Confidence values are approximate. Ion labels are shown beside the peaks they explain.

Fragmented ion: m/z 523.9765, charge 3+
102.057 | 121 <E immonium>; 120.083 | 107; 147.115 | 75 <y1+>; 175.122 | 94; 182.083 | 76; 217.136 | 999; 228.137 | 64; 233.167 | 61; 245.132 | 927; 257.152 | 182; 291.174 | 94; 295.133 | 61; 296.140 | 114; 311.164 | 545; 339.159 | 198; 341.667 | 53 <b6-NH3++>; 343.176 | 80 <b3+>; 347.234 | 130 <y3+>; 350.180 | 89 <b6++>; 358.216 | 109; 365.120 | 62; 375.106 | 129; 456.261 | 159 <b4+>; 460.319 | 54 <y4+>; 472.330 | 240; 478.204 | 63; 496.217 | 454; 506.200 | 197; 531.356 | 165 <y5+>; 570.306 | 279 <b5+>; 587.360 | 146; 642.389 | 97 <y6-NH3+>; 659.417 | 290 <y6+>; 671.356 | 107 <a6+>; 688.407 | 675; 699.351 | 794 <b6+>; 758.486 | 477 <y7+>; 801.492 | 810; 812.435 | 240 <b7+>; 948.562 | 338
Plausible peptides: {"RDALNEIVQALTVK": 0.99}
PTMs: none
Precursor error: +12.1 ppm
Bond coverage: 10 of 13
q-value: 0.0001
Neutral mass: 1568.908 Da
Order taken from the database: R1-A3, T12-V13
Likely interfering peptide: PFITDILAR (2+, m/z 523.31): y1+ 175.122, b2+ 245.132, b3+ 358.216, y4+ 472.330, y5+ 587.360, y6+ 688.407, y7+ 801.492, y8+ 948.562

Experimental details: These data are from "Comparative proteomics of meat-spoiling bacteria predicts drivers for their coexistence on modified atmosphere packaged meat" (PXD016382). Sample details: material: bacterial cells; medium: meat simulation medium; time: exponential growth phase. The proteins were cleaved with trypsin. Instrument: Q Exactive HF-X (fragmentation by HCD).